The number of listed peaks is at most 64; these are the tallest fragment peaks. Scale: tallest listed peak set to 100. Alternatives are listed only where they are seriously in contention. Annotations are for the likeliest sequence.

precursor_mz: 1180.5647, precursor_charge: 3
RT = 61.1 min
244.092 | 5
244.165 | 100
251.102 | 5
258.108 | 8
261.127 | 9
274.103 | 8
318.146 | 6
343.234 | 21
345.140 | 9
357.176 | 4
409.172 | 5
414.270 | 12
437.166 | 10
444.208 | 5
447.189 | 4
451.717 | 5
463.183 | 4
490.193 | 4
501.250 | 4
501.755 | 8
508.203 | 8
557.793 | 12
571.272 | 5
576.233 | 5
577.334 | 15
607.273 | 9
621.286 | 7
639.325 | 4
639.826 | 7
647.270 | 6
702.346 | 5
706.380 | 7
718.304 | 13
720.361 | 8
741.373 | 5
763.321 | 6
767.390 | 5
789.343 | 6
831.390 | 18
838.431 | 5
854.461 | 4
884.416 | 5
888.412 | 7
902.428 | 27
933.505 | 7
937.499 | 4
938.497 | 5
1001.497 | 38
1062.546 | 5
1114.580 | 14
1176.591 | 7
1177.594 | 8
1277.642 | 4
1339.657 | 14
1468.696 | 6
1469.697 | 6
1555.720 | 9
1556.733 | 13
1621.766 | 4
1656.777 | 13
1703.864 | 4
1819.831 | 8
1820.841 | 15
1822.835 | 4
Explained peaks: internal-NE (244.092), y2 (244.165), internal-YS (251.102), internal-GEA (258.108), b2 (261.127), internal-SGE (274.103), b3 (318.146), y3 (343.234), internal-SGEA (345.140), internal-ENL (357.176), y4 (414.270), internal-YSGE (437.166), b4 (447.189), b5 (576.233), y5 (577.334), b6 (647.270), y6 (706.380), b7 (718.304), b8-64 (767.390), b8 (831.390), b9-64 (838.431), b9-18 (884.416), b9 (902.428), y8 (933.505), b10-64 (937.499), b10-64 M+1 (938.497), b10 (1001.497), y9 (1062.546), b11 (1114.580), y10 (1176.591), y10 M+1 (1177.594), b12 (1277.642), y11 (1339.657), y12 (1468.696), y12 M+1 (1469.697), y13 (1555.720), y13 M+1 (1556.733), b16 (1621.766), y14 (1656.777), y15 (1819.831), y15 M+1 (1820.841)
Best match: M[+15.9949]IGEEAALAVIYSGEAVYTSEYNENLEYAVPK, probability 0.99
Formula: C158H239N35O55S | Theoretical neutral mass: 3538.6701 Da | Matched intensity: 78% | Protein's organism: Acetivibrio thermocellus | Observed mass: 3538.672 Da | Residues the ladder does not order: M1-I2, S13-A16, N25-L26, P31-K32

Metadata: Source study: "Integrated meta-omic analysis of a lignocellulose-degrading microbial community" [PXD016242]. Digestion was done with trypsin. Acquisition details: instrument Q Exactive, fragmentation HCD.